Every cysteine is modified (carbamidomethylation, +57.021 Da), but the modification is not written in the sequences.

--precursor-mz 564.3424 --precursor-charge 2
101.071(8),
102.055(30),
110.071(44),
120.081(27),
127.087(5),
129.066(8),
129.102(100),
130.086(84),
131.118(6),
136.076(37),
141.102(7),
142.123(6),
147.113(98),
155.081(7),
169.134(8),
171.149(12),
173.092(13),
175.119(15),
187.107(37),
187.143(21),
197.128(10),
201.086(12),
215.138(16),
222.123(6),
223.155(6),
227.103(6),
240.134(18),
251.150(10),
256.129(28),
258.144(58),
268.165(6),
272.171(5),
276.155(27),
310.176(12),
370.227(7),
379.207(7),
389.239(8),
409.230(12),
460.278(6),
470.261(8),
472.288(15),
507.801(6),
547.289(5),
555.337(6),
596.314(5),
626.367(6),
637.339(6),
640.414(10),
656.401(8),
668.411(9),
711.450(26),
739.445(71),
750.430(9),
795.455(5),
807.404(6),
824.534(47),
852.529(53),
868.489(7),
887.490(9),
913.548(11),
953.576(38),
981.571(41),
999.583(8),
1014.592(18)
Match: ITTRPVALEK
Confidence: 99%
Modified residues: none
Formula: C50H90N14O15
Error: -0.7 ppm
Matched intensity: 66%
Taxon: Mus musculus
Neutral mass: 1126.670 Da
Peptide ends: one end was not made by the enzyme
Stretches of unproven order: T3-R4, P5-V6
Assignments: E immonium at 102.055, y1-H2O at 129.102, y1-NH3 at 130.086, y1 at 147.113, a2 at 187.143, b2-H2O at 197.128, b2 at 215.138, y2-H2O at 258.144, int(PVA) at 268.165, y2 at 276.155, b7(2+) at 370.227, y3 at 389.239, y4 at 460.278, b4 at 472.288, y9(2+) at 507.801, precursor-H2O(2+) at 555.337, a6 at 640.414, y6 at 656.401, b6 at 668.411, a7 at 711.450, b7 at 739.445, a8 at 824.534, b8 at 852.529, y8 at 913.548, a9 at 953.576, b9 at 981.571, y9 at 1014.592

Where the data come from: organism=Mus musculus. Digestion of the proteins employed trypsin. MS2 spectra: HCD, acquired on Q Exactive HF.